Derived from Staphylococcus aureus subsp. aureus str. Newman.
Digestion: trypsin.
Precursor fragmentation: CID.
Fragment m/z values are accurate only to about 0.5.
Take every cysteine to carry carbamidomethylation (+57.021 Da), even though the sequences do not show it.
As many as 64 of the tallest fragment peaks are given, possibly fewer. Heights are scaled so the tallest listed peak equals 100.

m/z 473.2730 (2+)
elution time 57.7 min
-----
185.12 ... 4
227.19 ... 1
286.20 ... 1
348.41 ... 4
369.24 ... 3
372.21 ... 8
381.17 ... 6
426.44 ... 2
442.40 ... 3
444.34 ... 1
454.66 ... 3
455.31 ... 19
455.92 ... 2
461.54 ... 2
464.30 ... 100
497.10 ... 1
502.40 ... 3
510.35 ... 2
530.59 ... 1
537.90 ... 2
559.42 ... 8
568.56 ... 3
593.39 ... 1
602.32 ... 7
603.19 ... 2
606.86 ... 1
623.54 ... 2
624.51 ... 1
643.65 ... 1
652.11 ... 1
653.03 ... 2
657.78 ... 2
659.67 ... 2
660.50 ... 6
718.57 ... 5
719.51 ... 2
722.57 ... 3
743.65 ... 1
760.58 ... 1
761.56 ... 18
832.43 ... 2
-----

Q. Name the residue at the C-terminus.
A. Residue: arginine (R).

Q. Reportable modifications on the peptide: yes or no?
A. Yes, report a heavy SILAC label on R9.

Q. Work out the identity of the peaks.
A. {"y4": 502.40, "y5": 559.42, "y6": 660.50, "y8": 832.43, "b4-18": 369.24, "y7 or b8": 761.56, "p-18^2": 464.30}

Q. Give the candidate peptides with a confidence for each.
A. LATTGGFLR(+10) - 99%

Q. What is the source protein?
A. Uncharacterized protein (NWMN_0447, A0A0H3K740), residues 30 to 38.

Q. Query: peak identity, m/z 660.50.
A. Assignment for m/z 660.50: y6, i.e. the last 6 residues (TGGFLR), charge 1+.

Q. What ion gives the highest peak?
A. m/z 464.30 is p-18^2: the whole peptide after loss of water.